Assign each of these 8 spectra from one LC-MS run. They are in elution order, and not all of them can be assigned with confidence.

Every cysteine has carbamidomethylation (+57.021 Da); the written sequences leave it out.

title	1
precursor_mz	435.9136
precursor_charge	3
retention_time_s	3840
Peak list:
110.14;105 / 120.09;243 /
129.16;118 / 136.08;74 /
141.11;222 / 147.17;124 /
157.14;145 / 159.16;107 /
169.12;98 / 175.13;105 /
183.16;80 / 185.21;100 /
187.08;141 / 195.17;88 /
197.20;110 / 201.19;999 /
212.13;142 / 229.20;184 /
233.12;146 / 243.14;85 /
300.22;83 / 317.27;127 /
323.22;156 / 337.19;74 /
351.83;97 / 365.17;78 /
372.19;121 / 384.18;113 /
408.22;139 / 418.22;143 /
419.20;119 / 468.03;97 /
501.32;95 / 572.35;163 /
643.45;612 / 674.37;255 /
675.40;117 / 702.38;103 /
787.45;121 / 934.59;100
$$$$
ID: unknown
Neutral mass: 1304.719 Da

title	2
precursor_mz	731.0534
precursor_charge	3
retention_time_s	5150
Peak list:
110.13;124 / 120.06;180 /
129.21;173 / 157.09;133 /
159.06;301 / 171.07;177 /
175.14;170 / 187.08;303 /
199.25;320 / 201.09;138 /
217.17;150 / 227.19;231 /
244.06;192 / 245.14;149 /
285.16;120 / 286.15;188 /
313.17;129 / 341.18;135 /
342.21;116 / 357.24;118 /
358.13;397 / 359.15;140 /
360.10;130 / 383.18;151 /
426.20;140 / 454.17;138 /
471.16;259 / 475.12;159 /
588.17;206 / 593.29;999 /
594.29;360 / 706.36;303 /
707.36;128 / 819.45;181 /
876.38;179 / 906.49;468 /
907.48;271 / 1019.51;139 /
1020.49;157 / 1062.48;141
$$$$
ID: not identified
Neutral mass: 2190.138 Da

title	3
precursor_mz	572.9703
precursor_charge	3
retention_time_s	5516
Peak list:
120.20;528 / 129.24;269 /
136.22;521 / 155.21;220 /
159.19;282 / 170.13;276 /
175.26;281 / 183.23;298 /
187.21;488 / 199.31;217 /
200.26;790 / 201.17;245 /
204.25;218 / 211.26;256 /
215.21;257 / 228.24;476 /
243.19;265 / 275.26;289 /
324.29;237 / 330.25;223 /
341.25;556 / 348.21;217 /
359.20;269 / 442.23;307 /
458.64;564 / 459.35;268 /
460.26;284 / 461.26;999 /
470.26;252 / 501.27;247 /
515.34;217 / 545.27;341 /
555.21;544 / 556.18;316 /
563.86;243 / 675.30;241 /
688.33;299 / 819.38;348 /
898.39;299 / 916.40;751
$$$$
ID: none found
Neutral mass: 1715.889 Da

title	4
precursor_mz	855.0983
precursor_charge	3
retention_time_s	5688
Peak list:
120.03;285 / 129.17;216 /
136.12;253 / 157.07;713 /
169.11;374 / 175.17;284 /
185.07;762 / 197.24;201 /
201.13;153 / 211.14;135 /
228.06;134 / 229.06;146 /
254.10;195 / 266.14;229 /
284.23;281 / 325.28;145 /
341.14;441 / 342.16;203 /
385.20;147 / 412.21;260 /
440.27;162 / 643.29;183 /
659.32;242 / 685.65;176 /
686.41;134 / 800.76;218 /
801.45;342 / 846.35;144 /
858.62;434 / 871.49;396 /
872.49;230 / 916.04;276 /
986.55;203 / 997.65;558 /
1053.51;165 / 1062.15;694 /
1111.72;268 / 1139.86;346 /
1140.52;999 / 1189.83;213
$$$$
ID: no confident match
Neutral mass: 2562.273 Da

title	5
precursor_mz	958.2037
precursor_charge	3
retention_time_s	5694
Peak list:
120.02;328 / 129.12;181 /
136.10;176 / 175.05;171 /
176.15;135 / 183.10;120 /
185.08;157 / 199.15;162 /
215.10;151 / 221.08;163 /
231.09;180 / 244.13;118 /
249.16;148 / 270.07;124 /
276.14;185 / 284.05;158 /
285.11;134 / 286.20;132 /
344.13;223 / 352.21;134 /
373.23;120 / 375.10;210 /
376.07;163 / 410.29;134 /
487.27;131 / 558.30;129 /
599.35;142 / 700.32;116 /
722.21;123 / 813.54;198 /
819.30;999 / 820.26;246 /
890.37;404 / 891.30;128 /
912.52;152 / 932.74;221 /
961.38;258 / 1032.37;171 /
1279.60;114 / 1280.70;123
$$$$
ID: not identified
Neutral mass: 2871.589 Da

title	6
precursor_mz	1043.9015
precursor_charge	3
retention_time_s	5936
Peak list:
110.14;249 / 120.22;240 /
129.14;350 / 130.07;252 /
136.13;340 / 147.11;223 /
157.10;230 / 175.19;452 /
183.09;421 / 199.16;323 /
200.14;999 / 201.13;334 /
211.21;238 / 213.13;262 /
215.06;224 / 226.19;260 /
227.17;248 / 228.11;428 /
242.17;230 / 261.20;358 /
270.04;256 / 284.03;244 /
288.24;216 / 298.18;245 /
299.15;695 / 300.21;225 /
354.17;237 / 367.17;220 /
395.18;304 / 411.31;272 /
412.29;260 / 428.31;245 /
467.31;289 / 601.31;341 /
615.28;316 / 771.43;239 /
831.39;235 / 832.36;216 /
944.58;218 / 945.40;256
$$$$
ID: none found
Neutral mass: 3128.683 Da

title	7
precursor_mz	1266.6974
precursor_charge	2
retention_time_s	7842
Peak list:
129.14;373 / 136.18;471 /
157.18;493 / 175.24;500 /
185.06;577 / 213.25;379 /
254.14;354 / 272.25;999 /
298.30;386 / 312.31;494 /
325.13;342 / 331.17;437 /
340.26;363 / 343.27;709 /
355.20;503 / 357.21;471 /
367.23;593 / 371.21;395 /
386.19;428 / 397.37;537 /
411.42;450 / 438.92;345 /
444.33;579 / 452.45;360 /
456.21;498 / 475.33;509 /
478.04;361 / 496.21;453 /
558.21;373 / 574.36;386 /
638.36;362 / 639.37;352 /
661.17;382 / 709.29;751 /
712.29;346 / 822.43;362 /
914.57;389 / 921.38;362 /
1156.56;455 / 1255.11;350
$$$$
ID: no reliable match
Neutral mass: 2531.380 Da

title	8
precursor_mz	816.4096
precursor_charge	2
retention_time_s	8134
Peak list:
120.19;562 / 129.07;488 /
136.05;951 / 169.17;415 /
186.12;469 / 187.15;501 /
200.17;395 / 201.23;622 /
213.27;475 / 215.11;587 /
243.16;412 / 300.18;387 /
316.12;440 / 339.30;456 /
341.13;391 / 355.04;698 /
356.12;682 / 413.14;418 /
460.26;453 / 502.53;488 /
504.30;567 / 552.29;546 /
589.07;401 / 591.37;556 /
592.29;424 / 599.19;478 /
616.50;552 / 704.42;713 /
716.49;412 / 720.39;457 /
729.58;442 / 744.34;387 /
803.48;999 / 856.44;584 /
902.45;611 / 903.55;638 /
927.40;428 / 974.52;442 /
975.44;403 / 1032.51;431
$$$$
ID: no peptide assigned
Neutral mass: 1630.805 Da

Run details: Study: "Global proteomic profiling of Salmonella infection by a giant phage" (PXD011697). Source organism: Salmonella phage SPN3US. Experimental condition: material: cells; medium: M9CA medium with glucose. Enzyme used for proteolysis: trypsin. The spectra were recorded on Orbitrap Fusion Lumos. Fragments were measured at unit resolution, so match them within 0.5 m/z.